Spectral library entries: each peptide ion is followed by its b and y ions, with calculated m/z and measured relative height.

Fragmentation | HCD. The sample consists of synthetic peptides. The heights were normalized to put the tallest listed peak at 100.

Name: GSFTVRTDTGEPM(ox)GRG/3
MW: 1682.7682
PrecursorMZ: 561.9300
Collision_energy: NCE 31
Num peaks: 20
145.061 12 b2
267.129 88 y5++
289.162 9 y3
292.129 3 b3
393.177 7 b4
436.197 8 y4
533.250 100 y5
576.270 2 b11++
596.772 15 y11++
646.307 33 y12++
648.346 4 b6
662.293 5 y6
696.830 86 y13++
719.314 10 y7
770.365 38 y14++
820.362 5 y8
864.421 8 b8
965.469 5 b9
1022.490 13 b10
1151.533 17 b11

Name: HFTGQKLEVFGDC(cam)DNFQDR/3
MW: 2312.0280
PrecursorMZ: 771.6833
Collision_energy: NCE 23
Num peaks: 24
175.119 14 y1
285.135 42 b2
406.724 11 b7++
471.246 14 b8++
520.780 38 b9++
571.262 14 b5
594.314 40 b10++
637.249 18 y10++
679.316 42 y5
680.338 40 b12++
686.783 17 y11++
699.357 14 b6
760.354 62 b13++
794.343 17 y6
817.867 26 b14++
954.373 23 y7
964.434 25 y16++
1014.958 100 y17++
1040.552 23 b9
1069.400 23 y8
1069.965 17 b18++
1088.492 38 y18++
1126.422 65 y9
1273.490 31 y10

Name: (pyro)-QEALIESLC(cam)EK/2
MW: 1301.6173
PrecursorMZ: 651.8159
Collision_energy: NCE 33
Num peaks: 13
147.113 21 y1
241.082 6 b2
276.155 6 y2
312.119 33 b3
425.203 41 b4
436.186 39 y3
538.287 5 b5
549.270 13 y4
636.302 47 y5
765.345 100 y6
867.446 6 b8
878.429 66 y7
991.513 5 y8

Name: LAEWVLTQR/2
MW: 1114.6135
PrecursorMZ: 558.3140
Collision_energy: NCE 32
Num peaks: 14
175.119 12 y1
185.128 67 b2
303.178 10 y2
308.692 2 y5++
314.171 31 b3
401.732 3 y6++
404.225 48 y3
500.250 8 b4
517.309 100 y4
599.319 6 b5
616.378 92 y5
802.457 78 y6
931.500 55 y7
1002.537 28 y8

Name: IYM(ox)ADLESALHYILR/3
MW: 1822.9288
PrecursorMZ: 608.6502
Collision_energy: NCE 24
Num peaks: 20
175.119 2 y1
277.155 21 b2
288.203 1 y2
351.208 2 y5++
401.287 2 y3
424.190 10 b3
486.785 5 y8++
495.227 1 b4
551.306 4 y9++
564.350 5 y4
607.848 9 y10++
610.254 2 b5
665.362 18 y11++
700.880 56 y12++
774.398 100 y13++
814.493 3 y6
855.930 33 y14++
885.531 1 y7
972.562 4 y8
1101.605 2 y9

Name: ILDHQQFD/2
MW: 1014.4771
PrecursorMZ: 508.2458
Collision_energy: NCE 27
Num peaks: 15
134.045 19 y1
227.175 18 b2
281.113 47 y2
342.202 3 b3
368.193 20 b6++
409.172 2 y3
441.727 6 b7++
479.261 8 b4
537.230 3 y4
607.320 20 b5
674.289 6 y5
735.378 100 b6
789.316 42 y6
882.447 13 b7
902.400 31 y7

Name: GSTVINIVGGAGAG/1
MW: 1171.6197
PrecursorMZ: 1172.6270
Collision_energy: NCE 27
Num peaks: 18
204.098 2 y3
246.108 3 b3
332.156 3 y5
345.177 33 b4
389.178 21 y6
458.261 26 b5
488.246 48 y7
572.304 48 b6
601.330 24 y8
685.388 100 b7
715.373 31 y9
784.456 76 b8
828.457 14 y10
841.478 23 b9
898.499 21 b10
969.536 55 b11
1026.558 18 b12
1097.595 32 b13

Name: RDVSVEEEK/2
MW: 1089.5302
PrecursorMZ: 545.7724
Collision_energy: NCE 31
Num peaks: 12
147.113 50 y1
272.135 8 b2
276.155 64 y2
371.204 7 b3
405.198 12 y3
458.236 7 b4
534.241 13 y4
557.304 40 b5
686.347 63 b6
815.389 100 b7
819.409 9 y7
944.432 67 b8

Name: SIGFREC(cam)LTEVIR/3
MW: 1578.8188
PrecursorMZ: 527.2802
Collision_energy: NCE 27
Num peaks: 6
201.123 6 b2
387.271 1 y3
516.314 2 y4
617.362 4 y5
661.848 3 y10++
690.357 100 b6